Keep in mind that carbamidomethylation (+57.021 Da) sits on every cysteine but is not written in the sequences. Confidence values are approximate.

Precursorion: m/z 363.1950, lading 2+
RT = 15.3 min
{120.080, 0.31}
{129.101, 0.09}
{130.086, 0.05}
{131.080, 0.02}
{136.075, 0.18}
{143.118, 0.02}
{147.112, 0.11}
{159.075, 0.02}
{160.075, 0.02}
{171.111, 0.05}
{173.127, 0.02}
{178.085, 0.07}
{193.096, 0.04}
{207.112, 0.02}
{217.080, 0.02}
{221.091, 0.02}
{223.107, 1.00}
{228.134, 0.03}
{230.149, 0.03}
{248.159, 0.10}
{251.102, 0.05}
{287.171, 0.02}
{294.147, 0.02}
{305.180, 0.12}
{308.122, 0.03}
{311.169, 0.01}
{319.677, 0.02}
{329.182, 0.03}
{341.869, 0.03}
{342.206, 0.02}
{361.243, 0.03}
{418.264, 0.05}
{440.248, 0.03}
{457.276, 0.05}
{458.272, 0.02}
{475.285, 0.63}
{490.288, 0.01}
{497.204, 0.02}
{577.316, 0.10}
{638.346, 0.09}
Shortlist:
#1 SYGLGTK (confidence 99%)
Elemental formula: C32H52N8O11
Calculated monoisotopic mass: 724.3756 Da
Error: -0.1 ppm
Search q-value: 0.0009
Source protein: Leucine--tRNA ligase (lars-1, Q09996)
Position in protein: 577-583
Organism: Caenorhabditis elegans
Residues the ladder does not order: none
Interpreted peaks: 223.107 a2 | 475.285 y5 | 136.075 imm(Y) | 305.180 y3 | 147.112 y1 | 248.159 y2 | 638.346 y6 | 129.101 y1-H2O | 130.086 y1-NH3 | 457.276 y5-H2O | 251.102 b2 | 418.264 y4 | 171.111 int GL | 193.096 int YG-CO | 230.149 y2-H2O | 228.134 int GLG | 329.182 int GLGT | 308.122 b3 | 143.118 int GL-CO | 319.677 y6^2 | 131.080 int GT-CO | 221.091 int YG | 159.075 int GT | 287.171 y3-H2O

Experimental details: Origin (species): Caenorhabditis elegans. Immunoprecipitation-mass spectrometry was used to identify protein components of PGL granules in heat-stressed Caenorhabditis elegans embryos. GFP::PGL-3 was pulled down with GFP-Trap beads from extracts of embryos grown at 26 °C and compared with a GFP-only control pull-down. The protease here was trypsin. Recorded with HCD fragmentation (instrument: Orbitrap Exploris 480).